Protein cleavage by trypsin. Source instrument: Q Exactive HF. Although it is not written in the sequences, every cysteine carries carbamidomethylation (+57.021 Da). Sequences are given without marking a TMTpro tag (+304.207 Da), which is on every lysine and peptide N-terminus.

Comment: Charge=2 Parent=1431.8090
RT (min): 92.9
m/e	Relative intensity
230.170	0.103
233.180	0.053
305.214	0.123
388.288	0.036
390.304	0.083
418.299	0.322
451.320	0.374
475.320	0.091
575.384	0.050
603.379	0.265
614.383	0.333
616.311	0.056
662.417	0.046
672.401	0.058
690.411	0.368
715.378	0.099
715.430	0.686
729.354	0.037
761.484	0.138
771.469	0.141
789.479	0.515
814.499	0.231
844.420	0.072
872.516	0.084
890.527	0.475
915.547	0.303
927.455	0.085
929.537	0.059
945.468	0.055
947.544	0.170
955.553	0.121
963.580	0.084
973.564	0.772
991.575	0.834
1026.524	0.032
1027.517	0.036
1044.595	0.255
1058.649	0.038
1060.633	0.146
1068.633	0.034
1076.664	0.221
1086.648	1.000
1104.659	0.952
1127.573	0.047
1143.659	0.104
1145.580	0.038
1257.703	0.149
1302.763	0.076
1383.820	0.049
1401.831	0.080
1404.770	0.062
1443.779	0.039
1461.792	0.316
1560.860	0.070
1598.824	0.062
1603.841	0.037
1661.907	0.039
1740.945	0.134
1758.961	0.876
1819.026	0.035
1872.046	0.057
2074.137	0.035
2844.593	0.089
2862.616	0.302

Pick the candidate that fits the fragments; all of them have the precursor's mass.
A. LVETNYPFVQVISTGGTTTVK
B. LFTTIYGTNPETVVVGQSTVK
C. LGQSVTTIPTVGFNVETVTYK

It's C: LGQSVTTIPTVGFNVETVTYK. The b and y ions that match come to 3 for A, 3 for B and 26 for C.

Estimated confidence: 0.99
Assigned peaks: {"1086.65": "b8-H2O+", "1104.66": "b8+", "1758.96": "y13+", "991.58": "b7+", "973.56": "b7-H2O+", "715.43": "y3+", "789.48": "b5+", "890.53": "b6+", "451.32": "y1+", "690.41": "b4+", "614.38": "y2+", "418.30": "b1+", "1461.79": "y10+", "915.55": "y5+", "2862.62": "parent+", "603.38": "b3+", "1044.60": "y6+", "814.50": "y4+", "1076.66": "a8+", "1257.70": "y8+", "771.47": "b5-H2O+", "761.48": "a5+", "1740.95": "y13-H2O+", "305.21": "whole tag", "1143.66": "y7+", "475.32": "b2+", "963.58": "a7+", "872.52": "b6-H2O+", "390.30": "a1+", "1401.83": "b11+", "1302.76": "b10+", "1560.86": "y11+", "1404.77": "y9+", "672.40": "b4-H2O+", "1872.05": "y14+", "616.31": "internal PTVGFN", "575.38": "a3+", "1383.82": "b11-H2O+", "662.42": "a4+", "1661.91": "y12+", "1443.78": "y10-H2O+", "2074.14": "y16+", "1819.03": "b15+"}